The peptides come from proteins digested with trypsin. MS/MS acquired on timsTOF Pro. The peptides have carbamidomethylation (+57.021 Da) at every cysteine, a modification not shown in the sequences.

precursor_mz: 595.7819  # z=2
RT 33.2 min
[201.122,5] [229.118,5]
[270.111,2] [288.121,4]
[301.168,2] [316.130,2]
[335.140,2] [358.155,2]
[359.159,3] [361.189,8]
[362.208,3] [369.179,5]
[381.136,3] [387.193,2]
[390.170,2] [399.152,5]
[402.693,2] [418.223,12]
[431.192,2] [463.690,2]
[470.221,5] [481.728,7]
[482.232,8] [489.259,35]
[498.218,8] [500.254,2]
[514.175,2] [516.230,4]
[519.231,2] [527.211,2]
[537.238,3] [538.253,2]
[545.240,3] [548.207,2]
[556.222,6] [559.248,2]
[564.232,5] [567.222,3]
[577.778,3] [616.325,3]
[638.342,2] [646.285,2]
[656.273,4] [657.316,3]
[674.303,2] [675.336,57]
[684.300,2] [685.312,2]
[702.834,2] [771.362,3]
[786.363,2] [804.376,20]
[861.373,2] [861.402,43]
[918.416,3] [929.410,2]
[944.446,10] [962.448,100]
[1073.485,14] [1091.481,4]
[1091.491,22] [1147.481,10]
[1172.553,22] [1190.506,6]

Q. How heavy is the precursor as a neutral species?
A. Neutral mass: 1189.549 Da; formula: (m/z − 1.00728) × 2.

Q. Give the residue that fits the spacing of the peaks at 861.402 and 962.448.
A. Gap of 101.046 observed, consistent with residue mass 101.048 for threonine (T).

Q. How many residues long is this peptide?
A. Number of residues: 10.

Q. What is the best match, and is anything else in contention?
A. VETGEWAGWR
P(correct): 99%

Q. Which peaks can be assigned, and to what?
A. a(2) = 201.122 | b(2) = 229.118 | internal ETG-18 = 270.111 | internal ETG = 288.121 | internal EW = 316.130 | b(4)-18 = 369.179 | y(6)^2+ = 402.693 | y(3) = 418.223 | y(8)^2+ = 481.728 | y(8)^2+ isotope = 482.232 | y(4) = 489.259 | b(5)-18 = 498.218 | b(5) = 516.230 | y(9)-18^2+ = 537.238 | y(5) = 675.336 | b(6)-18 = 684.300 | y(6)-18 = 786.363 | y(6) = 804.376 | y(7) = 861.402 | y(8)-18 = 944.446 | y(8) = 962.448 | y(9)-18 = 1073.485 | y(9) = 1091.491

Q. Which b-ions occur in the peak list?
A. b2 and b5.